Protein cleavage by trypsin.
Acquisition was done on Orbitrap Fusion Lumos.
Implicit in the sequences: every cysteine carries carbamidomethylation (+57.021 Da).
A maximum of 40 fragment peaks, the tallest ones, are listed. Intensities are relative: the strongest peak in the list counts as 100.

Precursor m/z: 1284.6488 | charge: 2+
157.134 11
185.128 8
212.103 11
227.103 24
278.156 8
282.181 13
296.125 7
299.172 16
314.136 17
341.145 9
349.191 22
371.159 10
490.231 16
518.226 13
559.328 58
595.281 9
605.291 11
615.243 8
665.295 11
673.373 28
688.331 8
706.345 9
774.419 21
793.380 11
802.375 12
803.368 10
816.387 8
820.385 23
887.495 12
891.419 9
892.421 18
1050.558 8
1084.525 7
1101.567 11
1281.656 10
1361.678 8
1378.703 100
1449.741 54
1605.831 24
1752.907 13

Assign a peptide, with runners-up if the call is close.
  AINPESGFFGVAPGSSYLTNPIAMK, 99%

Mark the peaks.
278.16: y2, 349.19: y3, 559.33: y5, 673.37: y6, 774.42: y7, 887.50: y8, 1050.56: y9, 1281.66: y12, 1378.70: y13, 1449.74: y14, 1605.83: y16, 1752.91: y17, 185.13: b2, 299.17: b3, 816.39: b8, 1361.68: y13-NH3, 595.28: b6-NH3, 157.13: a2, 212.10: int NP, 227.10: int PE, 282.18: int PIA, 296.13: int PES-H2O, 314.14: int PES, 341.15: int NPE, 371.16: int PESG, 518.23: int PESGF, 605.29: int PGSSYL, 665.30: int PESGFF

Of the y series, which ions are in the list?
y2, y3, y5, y6, y7, y8, y9, y12, y13, y14, y16 and y17.

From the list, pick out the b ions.
b2, b3 and b8.